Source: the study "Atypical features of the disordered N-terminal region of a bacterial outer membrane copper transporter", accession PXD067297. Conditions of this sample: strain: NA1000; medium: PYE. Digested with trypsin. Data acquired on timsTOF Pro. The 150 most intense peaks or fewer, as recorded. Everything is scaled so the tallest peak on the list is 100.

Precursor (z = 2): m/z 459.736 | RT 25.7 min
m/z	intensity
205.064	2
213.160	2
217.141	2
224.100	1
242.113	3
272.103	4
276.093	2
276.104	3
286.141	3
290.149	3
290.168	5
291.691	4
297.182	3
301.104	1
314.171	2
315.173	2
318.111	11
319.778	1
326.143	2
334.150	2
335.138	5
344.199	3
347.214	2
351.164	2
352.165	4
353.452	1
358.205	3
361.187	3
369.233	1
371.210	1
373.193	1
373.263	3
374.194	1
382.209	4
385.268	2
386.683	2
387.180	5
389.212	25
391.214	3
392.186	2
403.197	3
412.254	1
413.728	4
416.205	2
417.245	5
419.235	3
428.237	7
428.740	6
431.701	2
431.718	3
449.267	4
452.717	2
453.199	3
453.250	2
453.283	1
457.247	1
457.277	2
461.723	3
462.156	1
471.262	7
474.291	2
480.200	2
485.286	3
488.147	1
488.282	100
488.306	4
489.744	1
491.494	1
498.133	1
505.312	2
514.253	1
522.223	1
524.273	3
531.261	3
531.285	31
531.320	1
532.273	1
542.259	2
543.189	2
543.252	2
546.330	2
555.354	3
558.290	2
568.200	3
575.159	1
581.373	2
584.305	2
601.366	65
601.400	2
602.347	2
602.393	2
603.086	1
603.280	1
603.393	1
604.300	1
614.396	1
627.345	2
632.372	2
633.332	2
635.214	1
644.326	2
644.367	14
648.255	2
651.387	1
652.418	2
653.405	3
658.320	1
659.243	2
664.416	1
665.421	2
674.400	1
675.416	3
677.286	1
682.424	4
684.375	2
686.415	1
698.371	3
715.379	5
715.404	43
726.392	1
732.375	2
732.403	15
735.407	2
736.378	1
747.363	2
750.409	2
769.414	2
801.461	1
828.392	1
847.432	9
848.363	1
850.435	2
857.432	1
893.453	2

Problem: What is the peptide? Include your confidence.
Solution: ADMIVVDR
Confidence: 0.99

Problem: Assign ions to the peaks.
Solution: 290.149 y2 | 389.212 y3 | 488.282 y4 | 601.366 y5 | 732.403 y6 | 847.432 y7 | 318.111 b3 | 715.379 y6-NH3 | 213.160 int IV | 314.171 int VVD | 344.199 int MIV
Likely co-fragmented peptide: GM(ox)ALNLER [z=2] - 205.064 b2 | 417.245 y3 | 531.285 y4 | 644.367 y5 | 715.404 y6